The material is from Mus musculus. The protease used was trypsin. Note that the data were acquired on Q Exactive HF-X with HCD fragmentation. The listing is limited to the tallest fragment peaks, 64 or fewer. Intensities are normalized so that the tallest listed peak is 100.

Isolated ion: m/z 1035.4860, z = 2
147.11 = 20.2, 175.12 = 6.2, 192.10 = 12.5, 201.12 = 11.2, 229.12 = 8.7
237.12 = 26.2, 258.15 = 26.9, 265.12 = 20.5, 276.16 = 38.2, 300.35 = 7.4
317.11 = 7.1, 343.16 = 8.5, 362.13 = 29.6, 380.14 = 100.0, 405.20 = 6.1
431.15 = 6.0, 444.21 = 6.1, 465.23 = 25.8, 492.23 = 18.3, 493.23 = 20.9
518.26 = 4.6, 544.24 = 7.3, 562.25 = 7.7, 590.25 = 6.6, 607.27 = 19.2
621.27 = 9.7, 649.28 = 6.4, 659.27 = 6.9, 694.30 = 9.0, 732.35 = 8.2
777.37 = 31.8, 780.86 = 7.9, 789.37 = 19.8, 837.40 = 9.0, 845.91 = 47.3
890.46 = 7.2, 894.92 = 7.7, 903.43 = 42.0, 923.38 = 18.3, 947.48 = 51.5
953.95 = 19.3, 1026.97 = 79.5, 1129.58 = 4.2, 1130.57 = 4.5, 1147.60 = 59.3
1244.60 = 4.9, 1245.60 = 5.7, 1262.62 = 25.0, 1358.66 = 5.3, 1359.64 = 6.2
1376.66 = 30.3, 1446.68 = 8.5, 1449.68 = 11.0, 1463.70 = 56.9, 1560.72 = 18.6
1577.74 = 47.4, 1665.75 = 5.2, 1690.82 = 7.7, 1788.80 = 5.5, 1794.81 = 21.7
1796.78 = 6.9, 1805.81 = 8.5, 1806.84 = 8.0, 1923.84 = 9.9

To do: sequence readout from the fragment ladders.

From precursor m/z 1035.4860 and charge 2+, the neutral mass comes to 2068.957 Da.

y ladder as read from the C-terminus, with water plus a proton (19.018) as the base:
y1 147.11: +128.09 = K
y2 276.16: +129.05 = E
y3 405.20: +129.04 = E
y4 492.23: +87.03 = S
y5 621.27: +129.04 = E
y6 777.37: +156.10 = R
y7 890.46: +113.09 = L/I
y8 947.48: +57.02 = G
y10 1147.60: +200.12 = possibly L/I + S, or T + V
y11 1262.62: +115.02 = D
y12 1376.66: +114.04 = N
y13 1463.70: +87.04 = S
y14 1577.74: +114.04 = N
y15 1690.82: +113.08 = L/I
From the last y ion to the intact peptide (MH+): 379.14 = a gap, left open

Series: b; read from: N-terminus; start: a proton (1.007):
b2 265.12: +264.11 = possibly T + Y
b3 380.14: +115.02 = D
b4 493.23: +113.09 = L/I
b5 607.27: +114.04 = N
b6 694.30: +87.03 = S
b8 923.38: +229.08 = possibly D + N
b 1794.81: +871.43 = a gap, left open
b 1923.84: +129.03 = E
The last b ion falls 128.11 short of MH+ minus water, which corresponds to K

That gives <264.11>DLNSND<200.12>GLRESEEK; these steps do not settle the rest. I and L are not distinguished.

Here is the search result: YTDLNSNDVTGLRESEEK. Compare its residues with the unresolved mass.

YT weighs 264.111, for the gap of 264.11.
VT weighs 200.116, for the gap of 200.12.
Whole peptide: calculated 2068.955 Da, measured 2068.957.

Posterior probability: 0.99
Annotation: 147.11 y1, 201.12 VT internal, 229.12 DL internal, 237.12 a2, 258.15 y2-H2O, 265.12 b2, 276.16 y2, 343.16 DLN internal, 362.13 b3-H2O, 380.14 b3, 405.20 y3, 431.15 NSND internal, 444.21 TDLN internal, 465.23 a4, 492.23 y4, 493.23 b4, 590.25 b5-NH3, 607.27 b5, 621.27 y5, 694.30 b6, 732.35 y13(2+), 777.37 y6, 780.86 b14-H2O(2+), 789.37 y14(2+), 837.40 y15-NH3(2+), 845.91 y15(2+), 890.46 y7, 894.92 y16-NH3(2+), 903.43 y16(2+), 923.38 b8, 947.48 y8, 953.95 y17(2+), 1026.97 precursor-NH3(2+), 1129.58 y10-H2O, 1130.57 y10-NH3, 1147.60 y10, 1244.60 y11-H2O, 1245.60 y11-NH3, 1262.62 y11, 1358.66 y12-H2O, 1359.64 y12-NH3, 1376.66 y12, 1446.68 y13-NH3, 1463.70 y13, 1560.72 b14-H2O, 1577.74 y14, 1665.75 b15, 1690.82 y15, 1788.80 y16-NH3, 1794.81 b16, 1923.84 b17